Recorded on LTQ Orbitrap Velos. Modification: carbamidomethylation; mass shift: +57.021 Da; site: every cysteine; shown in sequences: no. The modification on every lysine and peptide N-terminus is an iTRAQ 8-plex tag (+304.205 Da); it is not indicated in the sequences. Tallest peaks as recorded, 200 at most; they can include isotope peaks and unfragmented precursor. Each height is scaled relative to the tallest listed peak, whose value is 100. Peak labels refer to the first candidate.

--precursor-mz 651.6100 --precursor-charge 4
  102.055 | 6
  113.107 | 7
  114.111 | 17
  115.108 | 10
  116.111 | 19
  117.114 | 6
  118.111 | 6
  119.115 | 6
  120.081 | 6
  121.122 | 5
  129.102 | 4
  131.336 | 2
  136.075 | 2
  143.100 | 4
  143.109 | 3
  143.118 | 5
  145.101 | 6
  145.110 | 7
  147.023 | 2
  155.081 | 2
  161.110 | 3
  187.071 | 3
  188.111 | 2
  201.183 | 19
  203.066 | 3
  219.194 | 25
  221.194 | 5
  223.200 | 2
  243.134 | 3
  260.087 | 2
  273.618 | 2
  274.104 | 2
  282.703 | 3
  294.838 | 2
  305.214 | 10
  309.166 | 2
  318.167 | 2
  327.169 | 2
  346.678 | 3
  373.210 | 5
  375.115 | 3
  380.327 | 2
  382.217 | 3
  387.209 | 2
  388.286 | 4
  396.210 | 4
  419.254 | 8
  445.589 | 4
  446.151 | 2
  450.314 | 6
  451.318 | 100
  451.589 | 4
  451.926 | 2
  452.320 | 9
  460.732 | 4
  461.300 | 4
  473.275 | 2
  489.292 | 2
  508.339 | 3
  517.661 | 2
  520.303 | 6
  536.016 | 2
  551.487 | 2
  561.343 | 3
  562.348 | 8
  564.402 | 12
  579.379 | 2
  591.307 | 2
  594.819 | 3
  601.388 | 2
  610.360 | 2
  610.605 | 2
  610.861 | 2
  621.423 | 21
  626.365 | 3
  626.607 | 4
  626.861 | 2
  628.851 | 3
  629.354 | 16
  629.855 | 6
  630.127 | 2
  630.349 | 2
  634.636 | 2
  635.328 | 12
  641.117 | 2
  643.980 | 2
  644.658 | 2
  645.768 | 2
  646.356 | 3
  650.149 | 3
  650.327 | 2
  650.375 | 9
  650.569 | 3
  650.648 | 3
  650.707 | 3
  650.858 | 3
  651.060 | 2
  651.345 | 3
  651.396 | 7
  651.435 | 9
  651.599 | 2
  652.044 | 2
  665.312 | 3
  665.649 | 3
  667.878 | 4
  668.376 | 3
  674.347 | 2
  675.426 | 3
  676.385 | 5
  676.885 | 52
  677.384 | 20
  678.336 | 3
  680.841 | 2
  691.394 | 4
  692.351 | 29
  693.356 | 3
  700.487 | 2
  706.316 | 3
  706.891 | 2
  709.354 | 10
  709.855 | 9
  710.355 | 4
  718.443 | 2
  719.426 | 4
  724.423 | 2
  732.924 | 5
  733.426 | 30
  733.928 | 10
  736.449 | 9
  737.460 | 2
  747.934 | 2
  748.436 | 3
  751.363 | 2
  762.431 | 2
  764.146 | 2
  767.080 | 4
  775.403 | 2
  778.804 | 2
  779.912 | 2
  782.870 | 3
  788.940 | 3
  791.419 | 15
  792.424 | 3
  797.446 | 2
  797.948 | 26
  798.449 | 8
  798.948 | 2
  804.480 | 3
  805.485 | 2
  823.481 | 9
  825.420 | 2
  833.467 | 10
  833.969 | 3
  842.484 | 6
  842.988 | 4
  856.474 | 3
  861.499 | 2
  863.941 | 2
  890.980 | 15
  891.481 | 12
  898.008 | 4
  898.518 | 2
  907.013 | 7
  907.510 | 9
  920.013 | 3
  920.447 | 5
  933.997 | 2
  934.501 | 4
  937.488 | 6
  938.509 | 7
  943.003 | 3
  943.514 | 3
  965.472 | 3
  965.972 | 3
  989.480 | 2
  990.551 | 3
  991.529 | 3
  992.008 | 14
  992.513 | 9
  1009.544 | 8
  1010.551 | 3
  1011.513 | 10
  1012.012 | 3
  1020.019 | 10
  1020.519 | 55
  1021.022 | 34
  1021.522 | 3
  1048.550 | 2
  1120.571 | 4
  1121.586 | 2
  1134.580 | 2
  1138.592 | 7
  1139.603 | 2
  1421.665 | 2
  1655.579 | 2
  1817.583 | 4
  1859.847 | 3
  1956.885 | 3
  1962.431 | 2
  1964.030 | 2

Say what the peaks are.
y1 +K 451.32, y2 +L 564.40, y2++ 282.70, y3 +G 621.42, y4 +D 736.45, y5 +S 823.48, y6 +D 938.51, y7 +A 1009.54, y8 +E 1138.59, y10++ +KI 842.48, y11++ +E 907.01, b1 +N 419.25, b2 +T 520.30, b3 +D 635.33, b4 +G 692.35, b5 +V 791.42, b7++ +EK 676.89, b8++ +I 733.43, b9++ +E 797.95, b10++ +A 833.47, b11++ +D 890.98, b12++ +S 934.50, b13++ +D 992.01, b14++ +G 1020.52, y4-H2O 718.44, y4-NH3 719.43, y7-H2O 991.53, y8-H2O 1120.57, y11-H2O++ 898.01, b4-H2O 674.35, b7-H2O++ 667.88, b8-H2O++ 724.42, b9-H2O++ 788.94, b14-H2O++ 1011.51, internal AD 187.07, internal DS 203.07, internal IE 243.13, internal SDG 260.09, internal TDG 274.10, internal DSDG 375.12, internal EK 562.35, internal EKI 675.43, internal EKIE 804.48, immonium E 102.06, cleaved tag 305.21, reporter ion 113.11, reporter ion 114.11, reporter ion 115.11, reporter ion 116.11, reporter ion 117.11, reporter ion 118.11, reporter ion 119.12, reporter ion 121.12, y1 13C 452.32, b7-H2O++ 13C 668.38, b7++ 13C 677.38, b4 13C 693.36, b8++ 13C 733.93, y4 13C 737.46, b5 13C 792.42, b9++ 13C 798.45, b9++ 13C2 798.95, internal EKIE 13C 805.49, b10++ 13C 833.97, y10++ 13C 842.99, b11++ 13C 891.48, y11-H2O++ 13C 898.52, y11++ 13C 907.51, b13++ 13C 992.51, y7 13C 1010.55, b14-H2O++ 13C 1012.01, b14++ 13C 1021.02, b14++ 13C2 1021.52, y8-H2O 13C 1121.59, y8 13C 1139.60

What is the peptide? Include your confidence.
NTDGVEKIEADSDGLK, probability 0.99

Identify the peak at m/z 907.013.
The identity of the m/z 907.013 peak is y11++: the last 11 residues (EKIEADSDGLK), charge 2+.

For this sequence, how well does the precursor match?
The deviation from the calculated m/z of 651.6127 is -4.2 ppm.

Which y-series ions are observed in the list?
y1, y2, y3, y4, y5, y6, y7, y8, y10 and y11.

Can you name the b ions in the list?
b1, b2, b3, b4, b5, b7, b8, b9, b10, b11, b12, b13 and b14.